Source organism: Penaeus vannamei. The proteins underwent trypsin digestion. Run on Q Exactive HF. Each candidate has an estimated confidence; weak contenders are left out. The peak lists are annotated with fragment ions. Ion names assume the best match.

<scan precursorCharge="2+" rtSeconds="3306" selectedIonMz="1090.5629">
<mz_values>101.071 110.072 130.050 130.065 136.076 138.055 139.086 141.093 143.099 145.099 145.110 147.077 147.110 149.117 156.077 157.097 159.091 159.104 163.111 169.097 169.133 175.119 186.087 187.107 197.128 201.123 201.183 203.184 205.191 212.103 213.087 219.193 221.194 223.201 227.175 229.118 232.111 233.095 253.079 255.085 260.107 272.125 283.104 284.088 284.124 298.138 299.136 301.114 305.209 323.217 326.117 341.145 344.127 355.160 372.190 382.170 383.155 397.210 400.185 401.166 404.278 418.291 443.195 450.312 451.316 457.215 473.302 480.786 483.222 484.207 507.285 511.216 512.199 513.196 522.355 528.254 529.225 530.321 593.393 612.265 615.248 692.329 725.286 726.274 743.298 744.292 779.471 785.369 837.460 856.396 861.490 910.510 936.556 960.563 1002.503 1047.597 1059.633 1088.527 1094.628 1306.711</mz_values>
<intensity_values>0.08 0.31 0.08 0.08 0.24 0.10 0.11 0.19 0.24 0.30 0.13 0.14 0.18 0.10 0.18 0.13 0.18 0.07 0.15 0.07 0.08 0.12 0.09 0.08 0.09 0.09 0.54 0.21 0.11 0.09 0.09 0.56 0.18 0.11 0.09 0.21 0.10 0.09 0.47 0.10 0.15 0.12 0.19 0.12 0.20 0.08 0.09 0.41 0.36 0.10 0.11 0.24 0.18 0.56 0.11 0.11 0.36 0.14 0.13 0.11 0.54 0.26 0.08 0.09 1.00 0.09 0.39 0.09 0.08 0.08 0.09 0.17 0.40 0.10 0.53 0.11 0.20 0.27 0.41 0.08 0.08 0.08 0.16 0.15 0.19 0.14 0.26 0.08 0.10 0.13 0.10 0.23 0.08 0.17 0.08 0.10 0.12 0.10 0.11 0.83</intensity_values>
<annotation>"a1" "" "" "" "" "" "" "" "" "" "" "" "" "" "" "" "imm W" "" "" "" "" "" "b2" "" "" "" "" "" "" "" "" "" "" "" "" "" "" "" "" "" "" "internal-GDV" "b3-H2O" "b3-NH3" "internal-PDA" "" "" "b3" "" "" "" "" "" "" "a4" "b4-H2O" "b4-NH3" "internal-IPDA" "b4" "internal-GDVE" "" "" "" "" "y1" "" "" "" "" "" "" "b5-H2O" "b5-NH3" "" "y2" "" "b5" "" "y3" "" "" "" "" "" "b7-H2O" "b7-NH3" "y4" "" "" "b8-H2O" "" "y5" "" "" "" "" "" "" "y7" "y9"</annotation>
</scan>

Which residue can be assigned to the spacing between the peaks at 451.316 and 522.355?
Spacing 71.039 -> alanine (A), residue mass 71.037.

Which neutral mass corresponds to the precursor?
Neutral mass = 2 × (m/z − 1.00728) = 2179.111 Da.

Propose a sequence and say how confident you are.
QGDVEMTIPDAIMWAAK[iTRAQ8plex] [0.99]

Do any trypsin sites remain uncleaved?
Zero missed sites.